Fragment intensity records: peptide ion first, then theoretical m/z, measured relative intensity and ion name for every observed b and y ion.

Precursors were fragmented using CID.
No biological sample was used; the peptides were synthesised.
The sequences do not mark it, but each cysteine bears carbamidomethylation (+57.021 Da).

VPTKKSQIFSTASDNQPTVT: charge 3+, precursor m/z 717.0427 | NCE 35
219.134; 0.01 y(2)
277.687; 0.01 b(5)^2
298.176; 0.01 b(3)
320.182; 0.01 y(3)
321.203; 0.01 b(6)^2
385.232; 0.01 b(7)^2
417.234; 0.10 y(4)
426.271; 0.01 b(4)
441.774; 0.03 b(8)^2
515.308; 0.06 b(9)^2
545.293; 0.01 y(5)
554.366; 0.01 b(5)
558.824; 0.03 b(10)^2
609.348; 0.05 b(11)^2
641.398; 0.01 b(6)
644.867; 0.18 b(12)^2
659.336; 0.09 y(6)
688.383; 0.02 b(13)^2
745.896; 0.06 b(14)^2
769.457; 0.01 b(7)
774.363; 0.01 y(7)
802.918; 0.05 b(15)^2
861.395; 0.01 y(8)
862.429; 0.01 y(16)^2
866.947; 1.00 b(16)^2
882.541; 0.03 b(8)
915.473; 0.02 b(17)^2
926.476; 0.01 y(17)^2
932.432; 0.01 y(9)
965.997; 0.37 b(18)^2
1015.531; 0.35 b(19)^2
1025.526; 0.01 y(19)^2
1029.609; 0.01 b(9)
1033.480; 0.01 y(10)
1116.641; 0.01 b(10)
1120.512; 0.01 y(11)
1217.689; 0.01 b(11)
1267.580; 0.01 y(12)
1288.726; 0.01 b(12)
1380.664; 0.01 y(13)

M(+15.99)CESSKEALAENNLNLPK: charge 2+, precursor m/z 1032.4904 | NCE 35
308.073; 0.04 b(2)
357.250; 0.09 y(3)
437.116; 0.14 b(3)
471.293; 0.12 y(4)
524.148; 0.05 b(4)
562.242; 0.01 b(10)^2
563.317; 0.01 y(10)^2
584.377; 0.06 y(5)
611.180; 0.05 b(5)
626.763; 0.02 b(11)^2
663.357; 0.01 y(12)^2
698.420; 0.14 y(6)
727.404; 0.03 y(13)^2
739.275; 0.08 b(6)
740.806; 0.04 b(13)^2
770.920; 0.03 y(14)^2
812.462; 0.47 y(7)
814.436; 0.10 y(15)^2
854.369; 0.06 b(15)^2
868.318; 0.23 b(7)
878.957; 0.19 y(16)^2
910.911; 0.34 b(16)^2
939.355; 0.29 b(8)
941.505; 0.58 y(8)
959.438; 0.06 b(17)^2
1012.542; 1.00 y(9)
1052.439; 0.33 b(9)
1123.476; 0.31 b(10)
1125.626; 0.49 y(10)
1196.663; 0.68 y(11)
1252.518; 0.29 b(11)
1325.706; 0.65 y(12)
1366.561; 0.09 b(12)
1453.801; 0.14 y(13)
1480.604; 0.05 b(13)
1540.833; 0.12 y(14)
1593.688; 0.14 b(14)
1627.865; 0.16 y(15)
1707.731; 0.15 b(15)
1756.908; 0.29 y(16)
1820.815; 0.54 b(16)
1916.938; 0.01 y(17)

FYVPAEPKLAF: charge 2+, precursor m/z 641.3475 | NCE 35
237.123; 0.01 y(2)
288.181; 0.01 y(5)^2
311.139; 0.48 b(2)
350.207; 0.01 y(3)
388.221; 0.01 y(7)^2
410.207; 0.27 b(3)
436.747; 0.18 y(8)^2
478.302; 0.01 y(4)
486.282; 0.20 y(9)^2
507.260; 0.01 b(4)
523.289; 0.01 b(9)^2
558.808; 0.05 b(10)^2
575.355; 0.08 y(5)
578.297; 0.01 b(5)
704.398; 0.02 y(6)
707.340; 0.07 b(6)
775.435; 0.02 y(7)
804.393; 0.01 b(7)
872.488; 1.00 y(8)
932.488; 0.01 b(8)
971.556; 0.07 y(9)
1045.572; 0.01 b(9)
1116.609; 0.02 b(10)
1134.619; 0.01 y(10)

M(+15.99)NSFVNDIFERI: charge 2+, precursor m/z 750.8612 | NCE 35
262.086; 0.20 b(2)
288.203; 0.16 y(2)
349.118; 0.14 b(3)
417.246; 0.24 y(3)
453.738; 0.01 y(7)^2
496.186; 0.10 b(4)
503.272; 0.01 y(8)^2
564.314; 1.00 y(4)
595.254; 0.17 b(5)
620.322; 0.03 y(10)^2
677.344; 0.32 y(11)^2
677.398; 0.32 y(5)
685.314; 0.62 b(11)^2
709.297; 0.13 b(6)
792.425; 0.26 y(6)
824.324; 0.10 b(7)
906.468; 0.89 y(7)
937.408; 0.17 b(8)
1005.536; 0.55 y(8)
1084.477; 0.05 b(9)
1152.605; 0.44 y(9)
1213.519; 0.07 b(10)
1239.637; 0.27 y(10)
1353.680; 0.02 y(11)
1369.620; 0.01 b(11)

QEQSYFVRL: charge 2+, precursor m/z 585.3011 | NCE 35
258.108; 0.06 b(2)
288.203; 0.45 y(2)
349.205; 0.01 y(5)^2
386.167; 0.05 b(3)
387.271; 0.34 y(3)
473.199; 0.02 b(4)
519.754; 0.21 b(8)^2
521.272; 0.01 y(8)^2
534.340; 1.00 y(4)
636.262; 0.03 b(5)
697.403; 0.28 y(5)
783.331; 0.02 b(6)
784.435; 0.33 y(6)
882.399; 0.04 b(7)
912.494; 0.19 y(7)
1038.500; 0.01 b(8)
1041.536; 0.01 y(8)

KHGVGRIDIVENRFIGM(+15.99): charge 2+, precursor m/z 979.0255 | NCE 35
323.183; 0.01 b(3)
336.159; 0.01 y(3)
422.251; 0.01 b(4)
432.246; 0.01 b(8)^2
479.272; 0.01 b(5)
483.227; 0.02 y(4)
488.788; 0.01 b(9)^2
491.245; 0.01 y(8)^2
538.322; 0.01 b(10)^2
605.300; 0.02 y(10)^2
635.374; 0.05 b(6)
639.328; 0.03 y(5)
659.865; 0.01 b(12)^2
737.916; 0.19 b(13)^2
748.458; 0.04 b(7)
753.371; 0.25 y(6)
768.404; 0.03 y(13)^2
811.450; 0.08 b(14)^2
817.938; 0.05 y(14)^2
846.448; 0.24 y(15)^2
863.485; 1.00 b(8)
867.992; 0.13 b(15)^2
882.414; 0.04 y(7)
896.502; 0.40 b(16)^2
976.569; 0.01 b(9)
981.482; 0.01 y(8)
1075.637; 0.06 b(10)
1094.566; 0.50 y(9)
1204.680; 0.52 b(11)
1209.593; 0.04 y(10)
1318.723; 0.03 b(12)
1322.677; 0.03 y(11)
1474.824; 0.01 b(13)
1478.778; 0.01 y(12)
1535.800; 0.01 y(13)
1621.892; 0.01 b(14)
1634.868; 0.01 y(14)
1691.890; 0.01 y(15)
1734.976; 0.01 b(15)
1791.998; 0.01 b(16)

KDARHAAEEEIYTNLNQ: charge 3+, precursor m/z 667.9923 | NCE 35
236.137; 0.01 b(4)^2
244.129; 0.05 b(2)
261.119; 0.04 y(2)
304.667; 0.01 b(5)^2
315.166; 0.01 b(3)
340.185; 0.01 b(6)^2
374.203; 0.02 y(3)
375.704; 0.01 b(7)^2
440.225; 0.02 b(8)^2
471.267; 0.02 b(4)
488.246; 0.01 y(4)
504.746; 0.02 b(9)^2
569.268; 0.03 b(10)^2
589.294; 0.02 y(5)
608.326; 0.01 b(5)
625.810; 0.15 b(11)^2
679.363; 0.01 b(6)
707.341; 0.13 b(12)^2
750.401; 0.01 b(7)
752.357; 0.02 y(6)
757.865; 0.10 b(13)^2
766.355; 0.02 y(13)^2
814.887; 0.26 b(14)^2
844.405; 0.01 y(14)^2
871.429; 0.69 b(15)^2
879.443; 0.04 b(8)
879.924; 0.04 y(15)^2
928.450; 1.00 b(16)^2
937.437; 0.05 y(16)^2
994.484; 0.01 y(8)
1008.486; 0.01 b(9)
1123.527; 0.01 y(9)
1137.528; 0.01 b(10)
1250.612; 0.01 b(11)
1252.569; 0.01 y(10)
1394.643; 0.01 y(12)

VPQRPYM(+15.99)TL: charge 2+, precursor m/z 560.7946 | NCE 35
197.128; 0.02 b(2)
233.150; 0.05 y(2)
241.148; 0.01 b(4)^2
325.187; 0.01 b(3)
371.206; 0.01 b(6)^2
380.185; 0.02 y(3)
398.705; 0.01 y(6)^2
444.723; 0.08 b(7)^2
462.734; 0.02 y(7)^2
481.288; 0.19 b(4)
495.247; 0.14 b(8)^2
511.260; 1.00 y(8)^2
543.248; 0.03 y(4)
578.341; 0.01 b(5)
640.301; 0.10 y(5)
741.404; 0.04 b(6)
796.402; 0.07 y(6)
888.440; 0.08 b(7)
924.461; 0.08 y(7)
989.487; 0.01 b(8)
1021.514; 0.03 y(8)

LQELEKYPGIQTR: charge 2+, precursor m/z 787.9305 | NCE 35
242.150; 0.05 b(2)
276.167; 0.02 y(2)
336.195; 0.02 y(6)^2
371.193; 0.12 b(3)
371.211; 0.12 b(6)^2
404.225; 0.04 y(3)
484.277; 0.06 b(4)
501.269; 0.03 b(8)^2
517.309; 0.01 y(4)
546.296; 0.03 y(9)^2
574.331; 0.07 y(5)
586.322; 0.01 b(10)^2
602.838; 0.03 y(10)^2
613.319; 0.11 b(5)
650.351; 0.01 b(11)^2
667.359; 0.14 y(11)^2
671.383; 1.00 y(6)
731.388; 0.06 y(12)^2
741.414; 0.07 b(6)
834.447; 0.58 y(7)
904.477; 0.37 b(7)
962.542; 0.32 y(8)
1001.530; 0.01 b(8)
1058.552; 0.01 b(9)
1091.584; 0.22 y(9)
1171.636; 0.04 b(10)
1204.668; 0.10 y(10)
1299.694; 0.02 b(11)
1333.711; 0.06 y(11)
1400.742; 0.01 b(12)